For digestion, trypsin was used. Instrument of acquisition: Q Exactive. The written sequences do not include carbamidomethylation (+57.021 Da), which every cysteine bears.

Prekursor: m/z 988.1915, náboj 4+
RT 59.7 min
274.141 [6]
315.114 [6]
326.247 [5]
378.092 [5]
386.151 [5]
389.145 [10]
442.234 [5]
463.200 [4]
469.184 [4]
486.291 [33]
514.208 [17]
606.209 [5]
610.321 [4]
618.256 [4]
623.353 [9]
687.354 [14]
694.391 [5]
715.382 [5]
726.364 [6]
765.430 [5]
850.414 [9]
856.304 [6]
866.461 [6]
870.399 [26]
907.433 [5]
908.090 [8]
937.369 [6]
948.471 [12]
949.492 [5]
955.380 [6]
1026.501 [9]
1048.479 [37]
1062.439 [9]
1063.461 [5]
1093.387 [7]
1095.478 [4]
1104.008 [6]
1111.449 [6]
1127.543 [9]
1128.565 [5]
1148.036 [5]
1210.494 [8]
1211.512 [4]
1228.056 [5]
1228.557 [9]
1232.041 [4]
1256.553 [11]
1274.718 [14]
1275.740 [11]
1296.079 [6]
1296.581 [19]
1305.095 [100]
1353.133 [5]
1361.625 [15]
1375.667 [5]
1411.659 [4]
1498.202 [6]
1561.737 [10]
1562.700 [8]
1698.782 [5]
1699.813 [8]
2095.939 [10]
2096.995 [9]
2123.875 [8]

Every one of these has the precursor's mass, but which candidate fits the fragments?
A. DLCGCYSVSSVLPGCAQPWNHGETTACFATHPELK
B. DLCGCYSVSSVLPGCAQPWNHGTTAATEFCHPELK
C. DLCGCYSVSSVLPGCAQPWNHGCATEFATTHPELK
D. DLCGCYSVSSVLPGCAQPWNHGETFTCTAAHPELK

D, sequence DLCGCYSVSSVLPGCAQPWNHGETFTCTAAHPELK.

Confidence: very strong, 99%
Annotation: [(486.291, "y4"), (623.353, "y5"), (694.391, "y6"), (765.430, "y7"), (866.461, "y8"), (1026.501, "y9"), (1127.543, "y10"), (1375.667, "y12"), (1561.737, "y14"), (1698.782, "y15"), (2095.939, "y18"), (1048.479, "y18^2+"), (1148.036, "y20^2+"), (1228.056, "y21^2+"), (1256.553, "y22^2+"), (1305.095, "y23^2+"), (870.399, "y23^3+"), (1361.625, "y24^2+"), (908.090, "y24^3+"), (1498.202, "y27^2+"), (389.145, "b3"), (606.209, "b5"), (856.304, "b7"), (955.380, "b8"), (1104.008, "y19-NH3^2+"), (1296.079, "y23-H2O^2+"), (1296.581, "y23-NH3^2+"), (1353.133, "y24-NH3^2+"), (937.369, "b8-H2O"), (1210.494, "b11-H2O"), (274.141, "int. SVS"), (315.114, "int. PGC"), (378.092, "int. CGC"), (386.151, "int. PGCA"), (514.208, "int. PGCAQ"), (1228.557, "y21^2+ isotope")]